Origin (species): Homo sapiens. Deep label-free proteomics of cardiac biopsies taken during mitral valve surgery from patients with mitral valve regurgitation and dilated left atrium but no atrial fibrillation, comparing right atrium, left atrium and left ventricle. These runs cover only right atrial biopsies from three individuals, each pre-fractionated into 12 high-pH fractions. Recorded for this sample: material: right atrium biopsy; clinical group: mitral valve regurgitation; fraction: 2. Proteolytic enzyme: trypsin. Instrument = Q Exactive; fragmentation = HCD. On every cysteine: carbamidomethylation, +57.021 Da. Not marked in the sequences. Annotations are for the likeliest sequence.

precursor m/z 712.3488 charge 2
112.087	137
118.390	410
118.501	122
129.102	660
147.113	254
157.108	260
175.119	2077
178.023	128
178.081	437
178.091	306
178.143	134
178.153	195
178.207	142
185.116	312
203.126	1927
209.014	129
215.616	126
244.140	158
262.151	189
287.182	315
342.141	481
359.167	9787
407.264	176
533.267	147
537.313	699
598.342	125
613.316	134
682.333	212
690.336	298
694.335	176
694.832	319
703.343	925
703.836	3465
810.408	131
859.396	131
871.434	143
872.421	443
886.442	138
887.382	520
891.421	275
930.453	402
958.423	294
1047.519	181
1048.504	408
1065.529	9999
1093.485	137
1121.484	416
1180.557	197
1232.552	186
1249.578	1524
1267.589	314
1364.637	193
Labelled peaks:
112.09 → immonium R-NH3
157.11 → y(1)-H2O
175.12 → y(1)
244.14 → b(2)
342.14 → b(3)-NH3
359.17 → b(3)
533.27 → y(10)(2+)
537.31 → y(4)
703.34 → p-H2O(2+)
703.84 → p-NH3(2+)
810.41 → y(7)
887.38 → b(9)
958.42 → b(10)
1047.52 → y(10)-H2O
1048.50 → y(10)-NH3
1065.53 → y(10)
1093.49 → a(11)
1121.48 → b(11)
1180.56 → y(11)
1232.55 → b(12)-NH3
1249.58 → b(12)
1267.59 → y(12)
Call: RSDPGTSGEAYKR
Match probability: 99%
Alternative assignments: n/a
Modified residues: none
Molecular formula: C58H94N20O22
Matched intensity: 78%
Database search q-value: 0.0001
From protein: Presenilin-associated rhomboid-like protein, mitochondrial (PARL, Q9H300)
Location: 64-76
Species: Homo sapiens
Precursor neutral mass: 1422.683 Da
Residues whose order the peaks leave open: P4-T6, S7-E9